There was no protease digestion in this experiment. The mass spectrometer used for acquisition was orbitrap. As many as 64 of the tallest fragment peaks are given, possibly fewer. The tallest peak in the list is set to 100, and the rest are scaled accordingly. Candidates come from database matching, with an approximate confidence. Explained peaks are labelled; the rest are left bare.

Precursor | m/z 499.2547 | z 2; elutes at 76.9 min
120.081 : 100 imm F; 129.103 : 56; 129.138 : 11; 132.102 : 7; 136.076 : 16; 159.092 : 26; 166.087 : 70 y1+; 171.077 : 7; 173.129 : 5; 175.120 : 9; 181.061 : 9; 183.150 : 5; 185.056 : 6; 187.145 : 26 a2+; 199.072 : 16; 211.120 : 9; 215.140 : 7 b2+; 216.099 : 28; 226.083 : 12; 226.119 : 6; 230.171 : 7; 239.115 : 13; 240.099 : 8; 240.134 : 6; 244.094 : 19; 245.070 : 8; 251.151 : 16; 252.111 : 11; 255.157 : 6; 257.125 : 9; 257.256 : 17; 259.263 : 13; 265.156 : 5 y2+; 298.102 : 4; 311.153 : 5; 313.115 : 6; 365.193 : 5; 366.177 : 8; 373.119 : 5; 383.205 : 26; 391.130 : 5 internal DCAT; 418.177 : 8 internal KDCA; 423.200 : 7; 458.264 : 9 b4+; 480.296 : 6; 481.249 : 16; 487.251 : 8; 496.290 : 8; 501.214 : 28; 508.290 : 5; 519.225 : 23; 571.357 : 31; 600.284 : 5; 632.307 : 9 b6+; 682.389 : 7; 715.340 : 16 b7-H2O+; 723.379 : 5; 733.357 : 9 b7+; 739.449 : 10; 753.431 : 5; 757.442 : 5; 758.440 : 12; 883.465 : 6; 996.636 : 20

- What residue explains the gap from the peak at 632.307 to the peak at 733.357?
  The gap amounts to 101.050; the matching residue is threonine (T) at residue mass 101.048.

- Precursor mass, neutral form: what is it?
  996.495 Da, which is the difference m/z − 1.00728 multiplied by 2.

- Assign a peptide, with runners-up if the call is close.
  TIKDCATVF
Est. probability: 0.98

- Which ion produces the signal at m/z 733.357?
  m/z 733.357 is b7+: the first 7 residues (TIKDCAT), charge 1+.

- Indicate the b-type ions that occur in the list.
  b2, b4, b6 and b7.